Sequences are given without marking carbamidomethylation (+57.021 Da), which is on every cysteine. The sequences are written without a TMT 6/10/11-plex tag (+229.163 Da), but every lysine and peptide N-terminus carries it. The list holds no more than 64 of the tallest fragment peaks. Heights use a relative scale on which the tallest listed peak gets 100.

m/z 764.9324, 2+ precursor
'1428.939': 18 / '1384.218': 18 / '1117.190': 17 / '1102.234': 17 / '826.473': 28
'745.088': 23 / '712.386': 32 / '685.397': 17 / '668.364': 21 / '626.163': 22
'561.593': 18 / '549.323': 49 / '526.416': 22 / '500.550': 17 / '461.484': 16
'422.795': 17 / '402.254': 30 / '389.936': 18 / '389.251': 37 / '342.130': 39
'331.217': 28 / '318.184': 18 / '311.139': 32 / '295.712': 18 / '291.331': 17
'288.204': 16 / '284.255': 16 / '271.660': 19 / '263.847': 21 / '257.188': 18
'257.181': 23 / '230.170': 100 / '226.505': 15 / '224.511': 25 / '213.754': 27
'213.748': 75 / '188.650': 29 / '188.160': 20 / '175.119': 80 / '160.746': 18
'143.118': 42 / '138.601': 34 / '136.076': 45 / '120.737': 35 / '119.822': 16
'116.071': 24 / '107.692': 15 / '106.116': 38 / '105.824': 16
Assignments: 175.119 = y_1 +R | 288.204 = y_2 +L | 389.251 = y_3 +T | 331.217 = b_1 +T | 402.254 = b_2 +A | 549.323 = b_3 +F | 712.386 = b_4 +Y | 136.076 = imm(Y) | 230.170 = whole tag
Candidate: TAFYIVTDTLR
How sure: 0.99
Error: +0.2 ppm
Bond coverage: 7 of 10
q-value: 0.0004
Protein's organism: Drosophila melanogaster
Precursor neutral mass: 1527.850 Da

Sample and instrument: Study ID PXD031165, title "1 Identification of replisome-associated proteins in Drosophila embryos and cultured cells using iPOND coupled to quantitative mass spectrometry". Source species: Drosophila melanogaster. Conditions of this sample: material: whole embryos; time: 3-5 h after egg laying (post-MZT); extract: iPOND streptavidin pull-down of EdU-labelled nascent chromatin; multiplexed conditions: EdU pulse and thymidine chase replicates. The enzyme used for digestion was trypsin. Precursors were fragmented using HCD.